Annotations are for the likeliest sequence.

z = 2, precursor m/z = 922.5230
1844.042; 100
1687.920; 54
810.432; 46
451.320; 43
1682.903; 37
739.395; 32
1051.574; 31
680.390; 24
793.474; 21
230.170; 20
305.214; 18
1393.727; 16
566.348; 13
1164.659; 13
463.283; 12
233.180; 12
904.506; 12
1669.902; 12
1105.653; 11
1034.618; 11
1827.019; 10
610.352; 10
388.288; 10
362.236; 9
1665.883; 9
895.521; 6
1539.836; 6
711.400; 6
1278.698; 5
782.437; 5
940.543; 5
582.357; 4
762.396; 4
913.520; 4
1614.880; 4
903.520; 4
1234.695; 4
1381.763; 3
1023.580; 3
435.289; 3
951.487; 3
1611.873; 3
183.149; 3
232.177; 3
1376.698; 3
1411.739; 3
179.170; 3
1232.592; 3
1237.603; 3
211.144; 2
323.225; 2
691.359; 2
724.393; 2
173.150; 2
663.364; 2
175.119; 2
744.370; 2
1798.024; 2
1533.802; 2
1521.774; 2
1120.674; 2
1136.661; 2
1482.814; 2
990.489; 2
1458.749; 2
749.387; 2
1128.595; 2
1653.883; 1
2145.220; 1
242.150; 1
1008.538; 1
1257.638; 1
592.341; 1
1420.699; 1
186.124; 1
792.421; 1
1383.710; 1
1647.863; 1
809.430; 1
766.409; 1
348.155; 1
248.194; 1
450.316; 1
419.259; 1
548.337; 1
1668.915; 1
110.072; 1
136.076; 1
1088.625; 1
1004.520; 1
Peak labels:
IQ internal: 242.150
tag ion: 305.214
FEA internal: 348.155
b1: 362.236
a2: 435.289
y1: 451.320
b2: 463.283
y2-H2O: 548.337
y2: 566.348
a3: 582.357
b3-H2O: 592.341
b3: 610.352
y3-NH3: 663.364
y3: 680.390
a4: 711.400
b4: 739.395
a5: 782.437
b5-H2O: 792.421
y4: 793.474
b5: 810.432
y5-H2O: 903.520
y5-NH3: 904.506
parent-H2O 2+: 913.520
a7: 1023.580
y6: 1034.618
b7: 1051.574
y7-NH3: 1088.625
y7: 1105.653
a8: 1136.661
b8: 1164.659
y8: 1234.695
b9: 1278.698
b10-NH3: 1376.698
y9: 1381.763
b10: 1393.727
y10: 1482.814
parent: 1844.042
First choice: [TMTpro]-GTFEAIQLNDK[TMTpro] (0.99)
Mods: a TMTpro tag on the N-terminus and a TMTpro tag on K11; Calculated monoisotopic mass: 1843.0337 Da; Explained intensity: 65%; Bonds covered: 9 of 10; From protein: Collagen alpha-2(VI) chain (COL6A2, A0A9F2RAC5)

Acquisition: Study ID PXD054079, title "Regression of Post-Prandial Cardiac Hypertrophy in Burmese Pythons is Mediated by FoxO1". Taxonomy: Python bivittatus. Conditions of this sample: material: heart ventricle tissue; mixed: pooled feeding timepoints (TMT multiplex). Digestion was done with trypsin. The instrument used was Q Exactive HF-X. Charge deconvolution was applied to those fragments whose charge was readable.